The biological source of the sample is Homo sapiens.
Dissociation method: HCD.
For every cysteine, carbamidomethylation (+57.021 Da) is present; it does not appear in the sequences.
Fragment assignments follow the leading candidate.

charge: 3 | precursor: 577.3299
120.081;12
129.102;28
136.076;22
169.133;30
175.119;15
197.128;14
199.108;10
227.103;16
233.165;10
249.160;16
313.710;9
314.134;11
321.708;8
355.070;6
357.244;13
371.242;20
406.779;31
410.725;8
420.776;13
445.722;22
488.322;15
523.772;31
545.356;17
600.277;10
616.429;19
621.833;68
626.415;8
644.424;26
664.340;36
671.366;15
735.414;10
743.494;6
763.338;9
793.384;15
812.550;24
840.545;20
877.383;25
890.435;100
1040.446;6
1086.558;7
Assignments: 175.119 y1, 664.340 y6, 793.384 y7, 890.435 y8, 445.722 y8^2+, 1086.558 y10, 545.356 b4, 644.424 b5, 371.242 b6^2+, 840.545 b7, 420.776 b7^2+, 626.415 b5-H2O, 313.710 b5-H2O^2+, 616.429 a5, 812.550 a7, 169.133 internal VP-CO, 197.128 internal VP, 199.108 internal PE-CO, 227.103 internal PE, 314.134 internal PES, 488.322 internal FLKV, 120.081 imm(F)
Candidate: RFLKVPVPESPAFSR
Match confidence: almost certain
Runners-up: none in contention
PTMs: none
Theoretical neutral mass: 1728.9675 Da
Matched intensity: 59%
Backbone bonds with an ion: 7 of 14
Protein: Killer cell lectin-like receptor subfamily G member 2 (KLRG2, A4D1S0)
Location: 149-163